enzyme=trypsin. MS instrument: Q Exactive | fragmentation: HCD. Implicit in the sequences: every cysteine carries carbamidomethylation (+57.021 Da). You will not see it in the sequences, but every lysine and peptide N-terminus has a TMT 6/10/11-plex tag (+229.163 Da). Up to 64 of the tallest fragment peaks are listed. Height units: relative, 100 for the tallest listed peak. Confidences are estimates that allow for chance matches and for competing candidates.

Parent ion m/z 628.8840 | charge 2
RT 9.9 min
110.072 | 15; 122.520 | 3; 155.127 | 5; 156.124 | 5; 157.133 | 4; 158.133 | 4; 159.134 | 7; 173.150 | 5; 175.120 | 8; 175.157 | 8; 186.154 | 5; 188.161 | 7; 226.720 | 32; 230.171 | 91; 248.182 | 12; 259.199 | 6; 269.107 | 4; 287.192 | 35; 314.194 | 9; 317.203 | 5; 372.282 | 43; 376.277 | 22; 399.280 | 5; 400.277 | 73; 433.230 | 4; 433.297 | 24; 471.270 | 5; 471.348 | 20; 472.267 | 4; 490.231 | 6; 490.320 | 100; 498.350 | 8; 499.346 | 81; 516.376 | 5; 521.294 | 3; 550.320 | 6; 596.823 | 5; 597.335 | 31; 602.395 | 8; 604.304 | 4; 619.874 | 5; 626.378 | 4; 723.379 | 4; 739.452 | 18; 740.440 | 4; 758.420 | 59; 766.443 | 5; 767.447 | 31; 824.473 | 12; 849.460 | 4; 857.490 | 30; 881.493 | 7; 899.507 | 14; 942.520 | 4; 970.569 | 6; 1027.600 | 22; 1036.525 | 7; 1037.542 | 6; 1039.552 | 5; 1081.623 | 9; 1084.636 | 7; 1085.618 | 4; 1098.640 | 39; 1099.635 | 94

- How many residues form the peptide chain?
  8 residues in total.

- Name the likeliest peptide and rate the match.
  GLVMHGGK
Probability: 99%

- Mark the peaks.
  y1 at 376.277, y2 at 433.297, y3 at 490.320, y4(2+) at 314.194, y5 at 758.420, y6 at 857.490, y7 at 970.569, b1 at 287.192, b2 at 400.277, b3 at 499.346, b5 at 767.447, b6 at 824.473, b7 at 881.493, a1 at 259.199, a2 at 372.282, a3 at 471.348, a5 at 739.452, precursor-H2O(2+) at 619.874, int. MH at 269.107, Imm-H at 110.072, intact tag at 230.171

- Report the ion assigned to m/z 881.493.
  That's b7 at m/z 881.493, in other words the first 7 residues (GLVMHGG), charge 1+.

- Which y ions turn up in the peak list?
  y1, y2, y3, y4, y5, y6 and y7.

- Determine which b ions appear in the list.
  b1, b2, b3, b5, b6 and b7.